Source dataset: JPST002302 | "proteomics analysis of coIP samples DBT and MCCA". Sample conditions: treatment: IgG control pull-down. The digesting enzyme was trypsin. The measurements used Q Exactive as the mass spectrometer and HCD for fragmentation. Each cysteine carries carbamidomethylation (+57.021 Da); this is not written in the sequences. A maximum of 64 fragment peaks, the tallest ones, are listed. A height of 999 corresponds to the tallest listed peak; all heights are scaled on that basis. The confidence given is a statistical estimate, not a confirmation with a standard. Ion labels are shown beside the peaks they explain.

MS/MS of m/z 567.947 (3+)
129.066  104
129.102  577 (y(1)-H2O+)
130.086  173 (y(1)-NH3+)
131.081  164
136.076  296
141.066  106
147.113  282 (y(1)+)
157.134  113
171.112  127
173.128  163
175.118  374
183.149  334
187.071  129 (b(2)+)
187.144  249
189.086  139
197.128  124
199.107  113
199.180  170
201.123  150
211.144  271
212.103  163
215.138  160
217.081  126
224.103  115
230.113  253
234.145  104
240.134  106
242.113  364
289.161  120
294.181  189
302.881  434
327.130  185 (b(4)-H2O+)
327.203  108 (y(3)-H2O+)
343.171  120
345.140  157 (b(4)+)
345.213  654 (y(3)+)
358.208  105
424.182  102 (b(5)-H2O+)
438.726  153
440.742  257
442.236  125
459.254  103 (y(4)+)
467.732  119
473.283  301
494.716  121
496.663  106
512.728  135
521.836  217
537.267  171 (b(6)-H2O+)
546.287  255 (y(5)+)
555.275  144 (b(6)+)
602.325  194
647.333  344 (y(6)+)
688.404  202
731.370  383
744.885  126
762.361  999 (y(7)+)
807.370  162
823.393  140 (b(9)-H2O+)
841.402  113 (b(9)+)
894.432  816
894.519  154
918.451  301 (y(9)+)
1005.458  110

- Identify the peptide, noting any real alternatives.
  AN(deam)GTPITQGVDTSNPTK, 0.98

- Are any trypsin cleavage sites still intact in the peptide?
  It has none.

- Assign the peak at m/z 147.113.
  What appears at m/z 147.113 is y(1)+, namely the last residue (K), charge 1+.

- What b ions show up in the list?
  b2, b4, b6 and b9.